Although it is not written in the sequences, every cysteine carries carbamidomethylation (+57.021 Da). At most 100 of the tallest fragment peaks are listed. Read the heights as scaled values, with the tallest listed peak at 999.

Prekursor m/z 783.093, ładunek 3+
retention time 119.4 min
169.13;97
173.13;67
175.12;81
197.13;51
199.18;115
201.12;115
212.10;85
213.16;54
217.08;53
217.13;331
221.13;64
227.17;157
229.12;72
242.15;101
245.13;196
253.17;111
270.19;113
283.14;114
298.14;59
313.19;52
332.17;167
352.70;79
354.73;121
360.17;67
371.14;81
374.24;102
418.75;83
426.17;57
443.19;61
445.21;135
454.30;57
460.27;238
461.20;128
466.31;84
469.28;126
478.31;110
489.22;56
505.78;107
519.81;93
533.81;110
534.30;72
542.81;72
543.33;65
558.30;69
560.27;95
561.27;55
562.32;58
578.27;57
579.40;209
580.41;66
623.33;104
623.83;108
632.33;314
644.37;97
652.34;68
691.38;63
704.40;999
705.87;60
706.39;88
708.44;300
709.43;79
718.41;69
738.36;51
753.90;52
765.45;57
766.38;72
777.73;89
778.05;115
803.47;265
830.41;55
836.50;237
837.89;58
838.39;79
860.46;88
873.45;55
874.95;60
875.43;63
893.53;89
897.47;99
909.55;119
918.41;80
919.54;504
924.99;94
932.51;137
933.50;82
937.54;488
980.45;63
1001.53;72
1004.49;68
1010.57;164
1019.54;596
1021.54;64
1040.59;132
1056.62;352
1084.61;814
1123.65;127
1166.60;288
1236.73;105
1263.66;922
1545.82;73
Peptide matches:
#1 IRPVIEQTFPFSEVPEAFLK (99%)
Molecular formula: C112H171N25O30
Matched intensity: 65%
Bond coverage: 13 of 19
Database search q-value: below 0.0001
Species: Cricetulus griseus
Precursor neutral mass: 2346.257 Da
Order taken from the database: I1-R2, P3-V4, P15-E16, A17-K20
Interpreted peaks:
mz,ion
704.40,y6
1263.66,y11
1084.61,b9
1019.54,y9
919.54,b8-H2O
937.54,b8
1056.62,a9
632.33,y11^2
708.44,b6
1166.60,y10
803.47,y7
460.27,b8-H2O^2
836.50,b7
579.40,b5
932.51,y8
445.21,internal PEAF
461.20,internal PFSE
469.28,b8^2
354.73,b6^2
909.55,a8
201.12,internal EV-CO
270.19,b2
253.17,b2-NH3
533.81,b9-H2O^2
478.31,y4
623.83,y11-NH3^2
623.33,y11-H2O^2
169.13,internal PV-CO
560.27,internal PFSEV
466.31,b4
418.75,b7^2
175.12,b3-H2O^2
352.70,y6^2
229.12,internal EV
534.30,b9-NH3^2
1001.53,y9-H2O
542.81,b9^2
558.30,internal PEAFL
705.87,y12^2
298.14,internal PEA
213.16,internal VI
217.08,internal SE
197.13,internal PV

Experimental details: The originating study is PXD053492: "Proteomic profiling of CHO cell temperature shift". The sample originates from Cricetulus griseus. Sample details: strain: CHO-K1 (monoclonal antibody producing); material: cells; medium: SFM-II; treatment: 37 °C (no shift). Digestion was done with trypsin. Instrument: Orbitrap Eclipse (fragmentation by HCD).